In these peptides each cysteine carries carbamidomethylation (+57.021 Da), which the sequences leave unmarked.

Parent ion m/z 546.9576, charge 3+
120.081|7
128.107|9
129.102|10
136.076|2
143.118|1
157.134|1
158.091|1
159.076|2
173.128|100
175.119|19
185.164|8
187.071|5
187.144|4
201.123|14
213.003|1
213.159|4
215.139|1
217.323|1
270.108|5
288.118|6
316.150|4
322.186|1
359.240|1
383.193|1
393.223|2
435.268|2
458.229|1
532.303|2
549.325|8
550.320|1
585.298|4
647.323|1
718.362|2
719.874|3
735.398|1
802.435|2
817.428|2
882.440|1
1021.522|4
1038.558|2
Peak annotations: y1+ 175.12, y4+ 549.33, y13++ 719.87, b2+ 201.12, b3+ 316.15, y1-NH3+ 158.09, y4-NH3+ 532.30, y5-NH3+ 647.32, y6-NH3+ 718.36, y7-NH3+ 817.43, y9-NH3+ 1021.52, a2+ 173.13, internal DA-CO 159.08, internal DA 187.07, internal TL-CO 187.14, internal TL 215.14, internal DAT-H2O 270.11, internal DAT 288.12, imm(F) 120.08
Peptide call: TVDATLGFVADAFRR
Reliability: 0.90
Modified residues: none; Mass error: -1.0 ppm; Share of listed intensity explained: 77%; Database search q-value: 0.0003; Precursor neutral mass: 1637.851 Da

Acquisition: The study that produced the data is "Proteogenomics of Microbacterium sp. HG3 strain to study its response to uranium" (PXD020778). Sampled organism(s): Microbacterium sp. Sample conditions: strain: HG3. Digest: trypsin. Which instrument? Q Exactive HF.